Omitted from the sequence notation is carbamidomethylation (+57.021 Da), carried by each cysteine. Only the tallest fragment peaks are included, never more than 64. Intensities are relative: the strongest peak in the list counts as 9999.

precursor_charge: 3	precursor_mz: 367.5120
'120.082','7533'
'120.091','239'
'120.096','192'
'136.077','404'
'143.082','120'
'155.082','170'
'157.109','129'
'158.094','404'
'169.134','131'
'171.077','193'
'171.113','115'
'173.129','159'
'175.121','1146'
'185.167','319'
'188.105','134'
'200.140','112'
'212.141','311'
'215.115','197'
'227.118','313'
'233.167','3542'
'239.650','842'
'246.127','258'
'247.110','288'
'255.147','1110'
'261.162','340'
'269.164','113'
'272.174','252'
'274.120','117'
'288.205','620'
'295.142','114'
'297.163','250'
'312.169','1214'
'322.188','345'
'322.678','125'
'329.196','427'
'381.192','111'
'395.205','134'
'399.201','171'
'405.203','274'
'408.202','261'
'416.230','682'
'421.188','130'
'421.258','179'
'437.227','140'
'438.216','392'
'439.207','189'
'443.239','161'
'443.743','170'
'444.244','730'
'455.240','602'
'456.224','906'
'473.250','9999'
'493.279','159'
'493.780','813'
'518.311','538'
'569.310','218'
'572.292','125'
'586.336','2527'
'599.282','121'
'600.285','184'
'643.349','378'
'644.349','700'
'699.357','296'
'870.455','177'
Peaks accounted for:
120.08	imm F
136.08	imm Y
157.11	y1-H2O
158.09	y1-NH3
175.12	y1
239.65	y3 2+
274.12	b2-H2O
297.16	y4 2+
405.20	y6 2+
Possible sequences:
- QYTDDFRR - probable
Modified residues: none
Chemical formula: C47H69N15O16
Theoretical neutral mass: 1099.5047 Da
Bonds covered: 4 of 7
Observed mass: 1099.514 Da
Order not fixed by the main ion series: Q1-Y2, T3-D4, F6-R7

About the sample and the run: Protein digestion was performed with trypsin. Acquisition: HCD on Orbitrap Fusion Lumos.